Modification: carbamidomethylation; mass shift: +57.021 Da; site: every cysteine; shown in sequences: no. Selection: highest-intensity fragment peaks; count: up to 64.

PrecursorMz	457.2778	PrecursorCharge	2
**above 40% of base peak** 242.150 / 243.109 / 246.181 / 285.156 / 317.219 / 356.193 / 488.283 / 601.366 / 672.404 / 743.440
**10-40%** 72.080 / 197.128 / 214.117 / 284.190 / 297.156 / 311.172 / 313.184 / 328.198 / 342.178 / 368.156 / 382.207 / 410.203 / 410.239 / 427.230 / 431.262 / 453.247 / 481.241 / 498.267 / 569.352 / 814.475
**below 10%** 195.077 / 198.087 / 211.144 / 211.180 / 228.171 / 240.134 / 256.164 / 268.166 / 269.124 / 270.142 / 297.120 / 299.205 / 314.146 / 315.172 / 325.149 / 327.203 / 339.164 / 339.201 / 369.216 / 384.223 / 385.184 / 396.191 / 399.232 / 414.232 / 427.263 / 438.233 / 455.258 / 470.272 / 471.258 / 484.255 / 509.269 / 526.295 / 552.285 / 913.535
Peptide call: VAAALGNAVK
Match confidence: 0.99
Not ruled out: nothing close
Mods: none | Elemental formula: C40H72N12O12 | Mass error: +1.9 ppm | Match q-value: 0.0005 | Measured neutral mass: 912.541 Da
Ion assignments:
72.080 imm V
214.117 internal-AAA
228.171 y2-H2O
242.150 b3
243.109 internal-GNA
246.181 y2
256.164 internal-AAL
285.156 internal-LGN
299.205 y3-H2O
313.184 b4
317.219 y3
327.203 internal-AAAL
342.178 internal-GNAV
356.193 internal-ALGN
399.232 y9-NH3 2+
414.232 y4-NH3
431.262 y4
471.258 y5-NH3
488.283 y5
601.366 y6
672.404 y7
743.440 y8
814.475 y9

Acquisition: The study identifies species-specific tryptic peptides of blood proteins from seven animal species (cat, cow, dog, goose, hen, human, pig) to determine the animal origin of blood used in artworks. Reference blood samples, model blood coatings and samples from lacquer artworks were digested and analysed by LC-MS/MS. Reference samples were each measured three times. Sample details: extract: tryptic peptide digest. For digestion, trypsin was used. The instrument in this experiment was timsTOF HT.